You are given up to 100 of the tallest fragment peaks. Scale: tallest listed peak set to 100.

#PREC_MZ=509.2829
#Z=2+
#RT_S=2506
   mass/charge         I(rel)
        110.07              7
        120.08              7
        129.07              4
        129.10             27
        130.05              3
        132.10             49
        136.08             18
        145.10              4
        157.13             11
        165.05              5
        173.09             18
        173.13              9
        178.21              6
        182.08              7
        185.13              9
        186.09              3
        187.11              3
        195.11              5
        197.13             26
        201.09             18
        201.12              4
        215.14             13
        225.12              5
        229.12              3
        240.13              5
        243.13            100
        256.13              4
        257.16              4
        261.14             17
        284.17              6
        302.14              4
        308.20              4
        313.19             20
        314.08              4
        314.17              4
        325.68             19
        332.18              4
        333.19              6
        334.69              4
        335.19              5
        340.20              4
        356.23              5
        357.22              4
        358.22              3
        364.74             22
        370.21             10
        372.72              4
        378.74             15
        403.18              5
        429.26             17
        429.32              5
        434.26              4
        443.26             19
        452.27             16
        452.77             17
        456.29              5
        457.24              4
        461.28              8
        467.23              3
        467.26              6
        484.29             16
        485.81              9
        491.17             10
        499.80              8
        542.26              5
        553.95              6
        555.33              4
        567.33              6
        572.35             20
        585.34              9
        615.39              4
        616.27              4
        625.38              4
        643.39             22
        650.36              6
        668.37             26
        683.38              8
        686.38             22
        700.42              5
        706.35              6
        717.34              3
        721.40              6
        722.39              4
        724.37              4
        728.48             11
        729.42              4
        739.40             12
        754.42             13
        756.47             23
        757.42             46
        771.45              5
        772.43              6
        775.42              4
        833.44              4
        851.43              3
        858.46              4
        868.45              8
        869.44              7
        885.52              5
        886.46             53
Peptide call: KQNITTAEI
Certainty: near certain
Formula: C43H76N12O16; Calculated mass: 1016.5502 Da; Precursor error: +1.0 ppm; Explained intensity: 39%; Observed mass: 1016.551 Da; Residues whose order the peaks leave open: K1-Q2, N3-I4
Ion assignments:
y1 132.10
b2-NH3 240.13
y2-H2O 243.13
b2 257.16
y2 261.14
b5-H2O++ 284.17
int TAE 302.14
y3-H2O 314.17
y3 332.18
b6-H2O++ 334.69
b7-H2O++ 370.21
int TTAE 403.18
a4 456.29
int QNIT 457.24
b4-NH3 467.26
b4 484.29
b5-H2O 567.33
b6-H2O 668.37
b6 686.38
a7 729.42
b7-H2O 739.40
b7 757.42
b8-H2O 868.45
b8-NH3 869.44
b8 886.46

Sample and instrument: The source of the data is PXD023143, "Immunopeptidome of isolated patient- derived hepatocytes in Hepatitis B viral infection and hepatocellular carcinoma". The analysed material came from Homo sapiens. Sample details: extract: HLA-I bound peptides (immunoprecipitation). The peptides were analyzed without enzymatic digestion. Peptides were fragmented with HCD and the spectra were recorded on Orbitrap Fusion Lumos.